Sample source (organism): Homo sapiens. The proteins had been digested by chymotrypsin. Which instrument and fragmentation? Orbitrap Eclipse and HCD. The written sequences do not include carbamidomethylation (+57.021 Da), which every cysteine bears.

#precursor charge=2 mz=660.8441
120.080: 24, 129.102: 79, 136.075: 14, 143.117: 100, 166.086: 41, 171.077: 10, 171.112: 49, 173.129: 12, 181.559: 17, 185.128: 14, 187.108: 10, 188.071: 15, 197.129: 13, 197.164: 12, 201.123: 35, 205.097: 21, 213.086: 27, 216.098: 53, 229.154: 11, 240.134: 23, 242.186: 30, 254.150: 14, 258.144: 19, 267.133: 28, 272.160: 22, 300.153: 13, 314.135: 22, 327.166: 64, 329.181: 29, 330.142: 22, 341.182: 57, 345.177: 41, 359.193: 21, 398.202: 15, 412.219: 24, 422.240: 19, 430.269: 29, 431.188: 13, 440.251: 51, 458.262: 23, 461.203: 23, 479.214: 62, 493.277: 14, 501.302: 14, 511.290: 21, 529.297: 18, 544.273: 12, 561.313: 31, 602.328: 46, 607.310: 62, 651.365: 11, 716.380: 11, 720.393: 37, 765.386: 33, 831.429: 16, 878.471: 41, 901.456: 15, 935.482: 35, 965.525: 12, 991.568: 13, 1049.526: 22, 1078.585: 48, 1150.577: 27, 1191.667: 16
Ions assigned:
mz,ion
120.080,imm F
143.117,a2
166.086,y1
171.112,b2
254.150,b3-18
267.133,y2
272.160,b3
314.135,internal PDT
329.181,internal ITN
330.142,internal NSQ
341.182,internal KPD
431.188,internal TNSQ
461.203,y4-18
479.214,y4
607.310,y5
720.393,y6
831.429,y7-17
935.482,y8
1049.526,y9
1150.577,y10
Candidate sequences: {"GITNSQLKPDTF": "near certain, 99%"}
Mass error: +1.1 ppm
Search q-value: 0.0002
Protein's organism: Homo sapiens
Precursor neutral mass: 1319.674 Da
Order taken from the database: G1-I2, S5-Q6, P9-D10